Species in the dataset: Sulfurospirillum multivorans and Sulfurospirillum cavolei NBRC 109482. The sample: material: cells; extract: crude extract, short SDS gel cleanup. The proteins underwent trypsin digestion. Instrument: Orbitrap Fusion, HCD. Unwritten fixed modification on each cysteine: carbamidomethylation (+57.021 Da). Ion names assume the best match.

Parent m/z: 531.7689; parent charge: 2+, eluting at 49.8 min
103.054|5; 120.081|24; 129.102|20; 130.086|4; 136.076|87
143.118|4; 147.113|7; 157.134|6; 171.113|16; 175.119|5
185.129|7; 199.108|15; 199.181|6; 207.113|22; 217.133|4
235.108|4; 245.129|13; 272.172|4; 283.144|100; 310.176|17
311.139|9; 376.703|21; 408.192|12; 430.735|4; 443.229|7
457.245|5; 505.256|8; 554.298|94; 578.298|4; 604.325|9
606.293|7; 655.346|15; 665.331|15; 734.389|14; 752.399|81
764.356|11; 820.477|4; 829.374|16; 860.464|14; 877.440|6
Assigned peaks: 147.113 = y1 | 310.176 = y2 | 457.245 = y3 | 554.298 = y4 | 655.346 = y5 | 752.399 = y6 | 376.703 = y6++ | 311.139 = b2 | 408.192 = b3 | 606.293 = b5 | 129.102 = y1-H2O | 130.086 = y1-NH3 | 734.389 = y6-H2O | 283.144 = a2 | 578.298 = a5 | 171.113 = int. PT-CO | 199.108 = int. PT | 217.133 = int. PF-CO | 245.129 = int. PF | 443.229 = int. PTPF | 120.081 = imm F | 136.076 = imm Y
Top hit: FYPTPFYK (0.99)
Modifications: none | Formula: C56H71N9O12 | Explained intensity: 79% | Bonds covered: 6 of 7 | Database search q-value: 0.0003 | Measured neutral mass: 1061.523 Da